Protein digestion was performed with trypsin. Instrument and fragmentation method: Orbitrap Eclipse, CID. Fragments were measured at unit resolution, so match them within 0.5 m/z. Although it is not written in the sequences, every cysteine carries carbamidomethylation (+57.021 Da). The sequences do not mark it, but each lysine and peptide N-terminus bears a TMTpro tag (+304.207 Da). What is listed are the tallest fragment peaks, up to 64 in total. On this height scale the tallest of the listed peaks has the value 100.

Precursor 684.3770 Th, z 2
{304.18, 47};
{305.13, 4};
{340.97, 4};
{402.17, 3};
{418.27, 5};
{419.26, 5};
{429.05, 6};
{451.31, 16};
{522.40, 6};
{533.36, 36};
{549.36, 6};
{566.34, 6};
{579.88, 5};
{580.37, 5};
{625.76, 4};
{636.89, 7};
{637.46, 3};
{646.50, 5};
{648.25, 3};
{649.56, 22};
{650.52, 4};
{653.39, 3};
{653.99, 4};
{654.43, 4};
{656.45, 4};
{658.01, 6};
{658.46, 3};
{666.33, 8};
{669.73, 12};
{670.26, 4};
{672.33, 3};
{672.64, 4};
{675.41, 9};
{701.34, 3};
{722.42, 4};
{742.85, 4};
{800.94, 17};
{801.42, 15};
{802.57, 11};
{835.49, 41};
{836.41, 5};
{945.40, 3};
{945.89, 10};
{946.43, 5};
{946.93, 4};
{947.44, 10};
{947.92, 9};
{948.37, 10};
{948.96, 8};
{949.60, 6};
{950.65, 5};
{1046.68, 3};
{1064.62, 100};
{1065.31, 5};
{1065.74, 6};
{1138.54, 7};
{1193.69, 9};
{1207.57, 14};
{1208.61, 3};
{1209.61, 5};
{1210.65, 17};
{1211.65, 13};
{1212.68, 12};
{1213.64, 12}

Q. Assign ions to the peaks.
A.
  1064.62 b7
  304.18 y2
  835.49 y7
  533.36 b2
  802.57 b5
  1193.69 b8
  675.41 parent-18^2
  949.60 b6
  549.36 y4-17
  566.34 y4
  419.26 y3
  646.50 b3
  836.41 y7+i
  722.42 y6
  648.25 y5-17
  1046.68 b7-18
  402.17 y3-17

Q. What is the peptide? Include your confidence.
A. LDIGVFDER
Est. probability: 99%

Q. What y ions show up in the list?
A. y2, y3, y4, y6 and y7.

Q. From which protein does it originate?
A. Putative secreted protein (KY5_3505, A0A291QAL8), residues 116 to 124.

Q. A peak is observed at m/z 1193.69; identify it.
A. m/z 1193.69 is identified as b8, representing the first 8 residues (LDIGVFDE), charge 1+.